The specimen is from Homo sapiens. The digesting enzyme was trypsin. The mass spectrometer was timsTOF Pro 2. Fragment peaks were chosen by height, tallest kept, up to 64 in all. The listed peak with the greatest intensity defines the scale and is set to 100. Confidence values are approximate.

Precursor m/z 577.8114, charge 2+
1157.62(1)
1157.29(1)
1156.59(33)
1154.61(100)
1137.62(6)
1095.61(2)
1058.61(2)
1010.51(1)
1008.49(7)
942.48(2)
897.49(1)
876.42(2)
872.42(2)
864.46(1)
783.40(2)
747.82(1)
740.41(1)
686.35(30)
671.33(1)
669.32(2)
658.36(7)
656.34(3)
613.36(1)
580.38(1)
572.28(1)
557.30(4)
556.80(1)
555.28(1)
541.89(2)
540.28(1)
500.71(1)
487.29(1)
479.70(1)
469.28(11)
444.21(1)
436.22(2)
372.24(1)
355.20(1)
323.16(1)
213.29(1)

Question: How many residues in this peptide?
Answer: Its length is 10 residues.

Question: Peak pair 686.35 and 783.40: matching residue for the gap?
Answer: gap=97.05; residue=proline (P); residue mass=97.05

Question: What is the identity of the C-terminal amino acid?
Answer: K = lysine.

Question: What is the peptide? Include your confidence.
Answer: RETGLEPPQK
Estimated probability: 99%

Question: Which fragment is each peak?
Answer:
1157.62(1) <unassigned>
1157.29(1) <unassigned>
1156.59(33) <unassigned>
1154.61(100) <precursor+>
1137.62(6) <unassigned>
1095.61(2) <unassigned>
1058.61(2) <unassigned>
1010.51(1) <unassigned>
1008.49(7) <b9+>
942.48(2) <unassigned>
897.49(1) <unassigned>
876.42(2) <unassigned>
872.42(2) <unassigned>
864.46(1) <unassigned>
783.40(2) <b7+>
747.82(1) <unassigned>
740.41(1) <unassigned>
686.35(30) <b6+>
671.33(1) <unassigned>
669.32(2) <b6-NH3+>
658.36(7) <unassigned>
656.34(3) <unassigned>
613.36(1) <unassigned>
580.38(1) <unassigned>
572.28(1) <unassigned>
557.30(4) <b5+>
556.80(1) <unassigned>
555.28(1) <unassigned>
541.89(2) <unassigned>
540.28(1) <b5-NH3+>
500.71(1) <unassigned>
487.29(1) <unassigned>
479.70(1) <unassigned>
469.28(11) <y4+>
444.21(1) <b4+>
436.22(2) <unassigned>
372.24(1) <unassigned>
355.20(1) <y3-NH3+>
323.16(1) <unassigned>
213.29(1) <unassigned>

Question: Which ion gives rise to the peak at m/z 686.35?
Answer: The peak at m/z 686.35 belongs to b6+, i.e. the first 6 residues (RETGLE), charge 1+.

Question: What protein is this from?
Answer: Collagen alpha-1(VII) chain (COL7A1, Q02388), residues 450 to 459.